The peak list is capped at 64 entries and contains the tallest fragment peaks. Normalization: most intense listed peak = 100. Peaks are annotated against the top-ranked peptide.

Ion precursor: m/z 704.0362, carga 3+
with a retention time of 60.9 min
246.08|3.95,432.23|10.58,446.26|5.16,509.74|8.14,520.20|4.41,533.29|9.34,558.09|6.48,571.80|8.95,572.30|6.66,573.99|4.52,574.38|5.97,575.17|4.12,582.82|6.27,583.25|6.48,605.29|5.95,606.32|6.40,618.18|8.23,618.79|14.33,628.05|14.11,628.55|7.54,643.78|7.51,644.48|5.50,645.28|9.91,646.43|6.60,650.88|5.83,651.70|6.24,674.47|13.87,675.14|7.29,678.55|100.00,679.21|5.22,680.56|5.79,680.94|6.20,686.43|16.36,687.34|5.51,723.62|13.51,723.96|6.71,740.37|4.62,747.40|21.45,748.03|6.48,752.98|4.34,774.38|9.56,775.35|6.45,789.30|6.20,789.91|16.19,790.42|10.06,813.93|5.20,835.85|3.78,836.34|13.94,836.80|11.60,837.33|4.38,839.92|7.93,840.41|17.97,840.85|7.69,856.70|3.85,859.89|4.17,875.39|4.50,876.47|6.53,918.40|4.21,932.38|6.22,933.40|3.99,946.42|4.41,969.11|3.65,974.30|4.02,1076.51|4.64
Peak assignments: y7 747.40 | b14^2 840.41 | b10^2 618.79 | y4 432.23 | b5-H2O 774.38 | y5 533.29 | b3 606.32 | b9^2 582.82 | y8 875.39 | y9 946.42 | y15^2 752.98
Peptide matches:
* [+304.2071]-AETVSGSVEAQDVTGSLR [fairly high, 90%]
Modified residues: a TMTpro tag on the N-terminus
Elemental formula: C81[13C]7H149N23[15N]2O34
Calculated monoisotopic mass: 2109.0874 Da
Share of listed intensity explained: 19%
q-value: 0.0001
From protein: DUF4097 domain-containing protein (KY5_5408c, A0A291QFY3)
Species: Streptomyces formicae
Measured neutral mass: 2109.087 Da

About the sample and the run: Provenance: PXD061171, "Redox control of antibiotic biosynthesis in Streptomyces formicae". The specimen is from Streptomyces formicae. The protease used was trypsin. Setup: Orbitrap Eclipse, CID. Fragment m/z values are accurate only to about 0.5.